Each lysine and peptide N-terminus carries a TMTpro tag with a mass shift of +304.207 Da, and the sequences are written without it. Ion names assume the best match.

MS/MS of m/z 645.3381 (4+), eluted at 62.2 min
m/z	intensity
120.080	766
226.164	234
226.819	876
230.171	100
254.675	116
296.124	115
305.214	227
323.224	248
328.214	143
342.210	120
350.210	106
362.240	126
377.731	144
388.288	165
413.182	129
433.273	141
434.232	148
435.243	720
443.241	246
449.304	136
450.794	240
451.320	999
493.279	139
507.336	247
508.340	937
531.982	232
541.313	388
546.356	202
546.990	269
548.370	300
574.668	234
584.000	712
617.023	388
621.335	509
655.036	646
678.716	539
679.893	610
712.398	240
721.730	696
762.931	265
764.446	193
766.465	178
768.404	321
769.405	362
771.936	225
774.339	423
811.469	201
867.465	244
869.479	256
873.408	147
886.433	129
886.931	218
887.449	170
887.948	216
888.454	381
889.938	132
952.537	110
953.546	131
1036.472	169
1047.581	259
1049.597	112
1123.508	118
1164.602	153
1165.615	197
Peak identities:
mz,ion
774.34,y6
873.41,y7 +V
1036.47,y8 +Y
1123.51,y9 +S
450.79,b2++ +YK
507.34,b3++ +I
679.89,b6++ +ESE
771.94,b8++ +PS
762.93,b8-H2O++
305.21,whole tag
Proposed peptide: YKIESEPSYVDGYYTR
Certainty: 90%
Modifications: only the fixed ones
Chemical formula: C106[13C]14H178N22[15N]4O36
Monoisotopic mass: 2577.3248 Da
Precursor mass error: -0.6 ppm
Backbone bonds with an ion: 7 of 15
Precursor neutral mass: 2577.323 Da
Residues the ladder does not order: Y1-K2, E4-E6, D11-R16

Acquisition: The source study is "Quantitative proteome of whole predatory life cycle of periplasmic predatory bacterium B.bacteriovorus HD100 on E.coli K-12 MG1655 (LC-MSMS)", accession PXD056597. The sample was sourced from Bdellovibrio bacteriovorus HD100. The proteins underwent trypsin digestion. Spectrometer: Orbitrap Fusion Lumos.